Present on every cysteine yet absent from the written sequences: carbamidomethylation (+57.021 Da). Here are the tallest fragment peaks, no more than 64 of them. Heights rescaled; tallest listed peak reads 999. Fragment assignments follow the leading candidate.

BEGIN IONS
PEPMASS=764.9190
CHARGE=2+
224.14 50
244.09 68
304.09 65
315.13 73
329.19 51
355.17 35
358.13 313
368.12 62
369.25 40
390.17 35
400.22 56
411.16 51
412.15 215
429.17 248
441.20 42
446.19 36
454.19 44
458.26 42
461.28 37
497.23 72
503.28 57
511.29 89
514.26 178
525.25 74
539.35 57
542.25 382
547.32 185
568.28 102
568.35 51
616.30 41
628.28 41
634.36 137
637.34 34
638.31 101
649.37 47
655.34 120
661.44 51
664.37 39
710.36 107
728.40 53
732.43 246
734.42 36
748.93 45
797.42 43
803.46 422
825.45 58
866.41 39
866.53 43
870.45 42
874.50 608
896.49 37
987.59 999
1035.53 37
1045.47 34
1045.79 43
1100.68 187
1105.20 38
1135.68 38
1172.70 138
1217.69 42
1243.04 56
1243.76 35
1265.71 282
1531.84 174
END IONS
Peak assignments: 732.43 is y7 | 803.46 is y8 +A | 874.50 is y9 +A | 987.59 is y10 +L | 1100.68 is y11 +I | 358.13 is b4 | 429.17 is b5 +A | 542.25 is b6 +I | 655.34 is b7 +L | 797.42 is b9 +AA | 896.49 is b10 +V | 329.19 is y3-NH3 | 411.16 is b5-H2O | 412.15 is b5-NH3 | 637.34 is b7-H2O | 638.31 is b7-NH3 | 514.26 is a6 | 244.09 is int. DGA | 315.13 is int. DGAA | 400.22 is int. SIAQ
Top candidate: NDGAAILAAVSSIAQK
Match probability: 90%
Other contenders: none in contention
Modified residues: none; Chemical formula: C65H113N19O23; Cleavages seen: 7 of 15; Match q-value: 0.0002; Protein's organism: Homo sapiens

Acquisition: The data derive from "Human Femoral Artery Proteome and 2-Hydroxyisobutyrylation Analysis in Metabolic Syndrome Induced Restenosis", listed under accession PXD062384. The sample was obtained from Homo sapiens. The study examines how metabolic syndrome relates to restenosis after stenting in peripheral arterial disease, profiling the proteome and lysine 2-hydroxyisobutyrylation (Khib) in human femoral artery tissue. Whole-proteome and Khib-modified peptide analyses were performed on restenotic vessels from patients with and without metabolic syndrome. For digestion, trypsin was used. The experiment used timsTOF Pro as its mass spectrometer. Processing: isotope clusters collapsed and converted to charge 1; other peaks left as measured.